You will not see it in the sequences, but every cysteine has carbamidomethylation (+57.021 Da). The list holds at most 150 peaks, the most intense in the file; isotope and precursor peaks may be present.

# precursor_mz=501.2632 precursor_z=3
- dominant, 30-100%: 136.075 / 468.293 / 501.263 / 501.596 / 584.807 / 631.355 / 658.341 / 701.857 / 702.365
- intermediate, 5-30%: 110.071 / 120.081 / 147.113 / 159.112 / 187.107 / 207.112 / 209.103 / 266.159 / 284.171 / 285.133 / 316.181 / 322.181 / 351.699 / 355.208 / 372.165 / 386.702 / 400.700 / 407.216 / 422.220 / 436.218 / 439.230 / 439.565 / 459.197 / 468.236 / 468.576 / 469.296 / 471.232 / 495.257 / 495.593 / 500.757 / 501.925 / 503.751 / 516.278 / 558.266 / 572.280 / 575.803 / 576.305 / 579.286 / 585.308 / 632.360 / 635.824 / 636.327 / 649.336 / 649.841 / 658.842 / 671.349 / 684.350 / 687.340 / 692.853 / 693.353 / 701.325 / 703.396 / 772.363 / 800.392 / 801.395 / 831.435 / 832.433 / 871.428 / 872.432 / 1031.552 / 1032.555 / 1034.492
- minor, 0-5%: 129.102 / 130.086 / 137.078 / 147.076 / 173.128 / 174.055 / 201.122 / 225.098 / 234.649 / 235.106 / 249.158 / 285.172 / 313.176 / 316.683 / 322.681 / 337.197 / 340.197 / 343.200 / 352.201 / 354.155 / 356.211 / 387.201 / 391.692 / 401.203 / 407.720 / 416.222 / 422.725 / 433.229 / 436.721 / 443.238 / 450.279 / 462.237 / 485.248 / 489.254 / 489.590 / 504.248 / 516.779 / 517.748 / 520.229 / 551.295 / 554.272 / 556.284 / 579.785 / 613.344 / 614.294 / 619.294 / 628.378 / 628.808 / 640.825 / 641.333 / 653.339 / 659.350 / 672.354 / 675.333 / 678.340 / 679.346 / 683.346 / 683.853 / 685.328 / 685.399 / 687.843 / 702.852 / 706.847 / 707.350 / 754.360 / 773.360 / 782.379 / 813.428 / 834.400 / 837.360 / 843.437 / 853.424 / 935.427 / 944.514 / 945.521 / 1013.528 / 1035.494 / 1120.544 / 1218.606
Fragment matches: 147.113 y1 +K, 284.171 y2 +H, 355.208 y3 +A, 468.293 y4 +L, 234.649 y4^2, 631.355 y5 +Y, 316.181 y5^2, 351.699 y6^2 +A, 831.435 y7 +E, 416.222 y7^2, 944.514 y8 +L, 1031.552 y9 +S, 516.278 y9^2, 584.807 y10^2 +H, 658.341 y11^2 +F, 439.230 y11^3, 701.857 y12^2 +S, 187.107 b2 +VS, 471.232 b4 +FH, 558.266 b5 +S, 671.349 b6 +L, 800.392 b7 +E, 400.700 b7^2, 871.428 b8 +A, 436.218 b8^2, 1034.492 b9 +Y, 517.748 b9^2, 1218.606 b11 +LA, 678.340 b12^2 +H, 129.102 y1-H2O, 130.086 y1-NH3, 266.159 y2-H2O, 337.197 y3-H2O, 450.279 y4-H2O, 813.428 y7-H2O, 407.216 y7-H2O^2, 575.803 y10-H2O^2, 649.336 y11-H2O^2, 692.853 y12-H2O^2, 653.339 b6-H2O, 782.379 b7-H2O, 391.692 b7-H2O^2, 853.424 b8-H2O, 159.112 a2, 443.238 a4, 843.437 a8, 495.257 precursor-H2O^3, 501.263 precursor^3, 173.128 int(SL-CO), 201.122 int(SL), 207.112 int(SF-CO), 209.103 int(AH), 225.098 int(HS), 235.106 int(SF), 285.133 int(FH), 354.155 int(SFH-H2O), 372.165 int(SFH), 401.203 int(SLEA), 459.197 int(SFHS), 485.248 int(FHSL), 110.071 imm H, 120.081 imm F, 136.075 imm Y, 137.078 imm Y 13C, 285.172 y2 13C, 316.683 y5^2 13C, 352.201 y6^2 13C, 356.211 y3 13C, 407.720 y7-H2O^2 13C, 436.721 b8^2 13C, 439.565 y11^3 13C, 469.296 y4 13C, 495.593 precursor-H2O^3 13C, 501.596 precursor^3 13C, 516.779 y9^2 13C, 576.305 y10-H2O^2 13C, 585.308 y10^2 13C, 632.360 y5 13C, 649.841 y11-H2O^2 13C, 658.842 y11^2 13C, 672.354 b6 13C, 693.353 y12-H2O^2 13C, 702.365 y12^2 13C, 801.395 b7 13C, 832.433 y7 13C, 872.432 b8 13C, 945.521 y8 13C, 1032.555 y9 13C, 1035.494 b9 13C
Candidate: VSFHSLEAYLAHK (confidence 99%)
Modified residues: none | Calculated monoisotopic mass: 1500.7725 Da | Mass error: -3.2 ppm | Intensity explained: 80%

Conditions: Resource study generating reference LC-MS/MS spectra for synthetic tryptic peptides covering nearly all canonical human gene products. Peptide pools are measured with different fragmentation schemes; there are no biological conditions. Conditions of this sample: run type: standard. Which fragmentation method? HCD. No biological sample was used; the peptides were synthesised.